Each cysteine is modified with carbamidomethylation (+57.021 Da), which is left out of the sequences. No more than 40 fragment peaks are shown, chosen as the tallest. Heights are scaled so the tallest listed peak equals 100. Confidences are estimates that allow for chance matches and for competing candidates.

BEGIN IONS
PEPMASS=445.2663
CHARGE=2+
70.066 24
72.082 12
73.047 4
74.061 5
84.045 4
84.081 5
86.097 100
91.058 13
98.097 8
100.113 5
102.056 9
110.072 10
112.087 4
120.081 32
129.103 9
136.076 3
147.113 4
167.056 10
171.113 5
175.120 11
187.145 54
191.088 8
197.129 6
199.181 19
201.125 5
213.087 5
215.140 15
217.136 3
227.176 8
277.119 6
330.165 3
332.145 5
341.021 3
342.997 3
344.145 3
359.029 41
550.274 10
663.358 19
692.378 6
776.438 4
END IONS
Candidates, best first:
1) ILLFNNR 0.90
PTMs: none; Calculated mass: 888.5181 Da; Precursor mass error: -0.1 ppm; Bond coverage: 4 of 6; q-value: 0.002; Taxon: Streptomyces rimosus; Measured neutral mass: 888.518 Da
Fragment assignments: 86.10 is imm(L/I) | 112.09 is imm(R-NH3) | 120.08 is imm(F) | 175.12 is y1 | 199.18 is a2 | 227.18 is b2 | 550.27 is y4 | 663.36 is y5 | 776.44 is y6

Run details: Sample from Streptomyces rimosus subsp. rimosus. Conditions of this sample: material: cells. The protease used was trypsin. The peptides were measured on Q Exactive HF. Where isotope peaks gave a fragment's charge, it was converted to its singly charged m/z.